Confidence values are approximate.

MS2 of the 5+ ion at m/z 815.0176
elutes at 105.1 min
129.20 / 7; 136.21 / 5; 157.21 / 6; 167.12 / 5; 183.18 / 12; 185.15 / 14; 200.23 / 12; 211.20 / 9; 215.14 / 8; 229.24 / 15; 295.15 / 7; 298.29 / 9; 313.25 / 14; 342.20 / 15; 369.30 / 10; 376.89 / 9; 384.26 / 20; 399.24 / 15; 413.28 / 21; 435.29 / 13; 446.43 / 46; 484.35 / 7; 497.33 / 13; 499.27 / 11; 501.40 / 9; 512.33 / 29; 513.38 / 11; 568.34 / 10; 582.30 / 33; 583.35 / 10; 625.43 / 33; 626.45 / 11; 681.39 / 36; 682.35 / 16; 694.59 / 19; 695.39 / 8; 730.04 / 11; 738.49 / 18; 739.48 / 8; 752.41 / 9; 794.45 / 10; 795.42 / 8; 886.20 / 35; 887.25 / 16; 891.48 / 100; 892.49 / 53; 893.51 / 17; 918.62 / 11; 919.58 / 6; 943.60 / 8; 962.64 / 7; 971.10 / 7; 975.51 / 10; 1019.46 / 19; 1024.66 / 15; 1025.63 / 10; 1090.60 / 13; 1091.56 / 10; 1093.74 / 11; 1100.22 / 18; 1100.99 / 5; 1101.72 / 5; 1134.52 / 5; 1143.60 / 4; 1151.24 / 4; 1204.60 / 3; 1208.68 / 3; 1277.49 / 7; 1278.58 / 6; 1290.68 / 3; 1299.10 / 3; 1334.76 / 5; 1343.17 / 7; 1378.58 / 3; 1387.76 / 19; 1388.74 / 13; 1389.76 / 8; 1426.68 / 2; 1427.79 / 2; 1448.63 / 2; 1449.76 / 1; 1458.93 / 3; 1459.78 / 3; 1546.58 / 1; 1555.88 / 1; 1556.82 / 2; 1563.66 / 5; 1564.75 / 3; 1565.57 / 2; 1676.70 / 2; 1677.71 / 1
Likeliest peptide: IDLAVLLGKTPSSMENDSSNLDPSQAPSLAQPLVFSNSK
Reliability: confident, 99%
PTMs: none
Error: -0.0 ppm
Bonds covered: 21 of 38
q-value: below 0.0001
Stretches of unproven order: I1-D2, G8-T10, P11-S12, S13-E15, N16-L21, P23-Q25, S28-L29, S36-K39
Identified fragments: y4 = 435.29, y5 = 582.30, y6 = 681.39, y7 = 794.45, y8 = 891.48, y8++ = 446.43, y9 = 1019.46, y10 = 1090.60, y12 = 1290.68, y13 = 1387.76, y13++ = 694.59, y14 = 1458.93, y14++ = 730.04, y17++ = 886.20, y18++ = 943.60, b2 = 229.24, b3 = 342.20, b4 = 413.28, b5 = 512.33, b6 = 625.43, b6++ = 313.25, b7 = 738.49, b10 = 1024.66, b12 = 1208.68, b15 = 1555.88, b22++ = 1151.24, y1-H2O = 129.20, b2-H2O = 211.20, b19-H2O++ = 971.10, a5 = 484.35, b21++ or a11 = 1093.74, b5 isotope = 513.38, y5 isotope = 583.35, b6 isotope = 626.45, y6 isotope = 682.35, b7 isotope = 739.48, y8 isotope = 892.49, b10 isotope = 1025.63, y10 isotope = 1091.56, y14 isotope = 1459.78

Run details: The material is from Mus musculus. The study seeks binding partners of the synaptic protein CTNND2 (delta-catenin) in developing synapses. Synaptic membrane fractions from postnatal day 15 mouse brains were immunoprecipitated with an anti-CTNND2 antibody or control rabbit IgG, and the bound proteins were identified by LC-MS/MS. Experimental condition: strain: Swiss; material: brain synaptic membrane fraction; time: postnatal day 15. Cleavage enzyme: trypsin. Instrument: Orbitrap Fusion (fragmentation by HCD). Fragment m/z values are accurate only to about 0.5.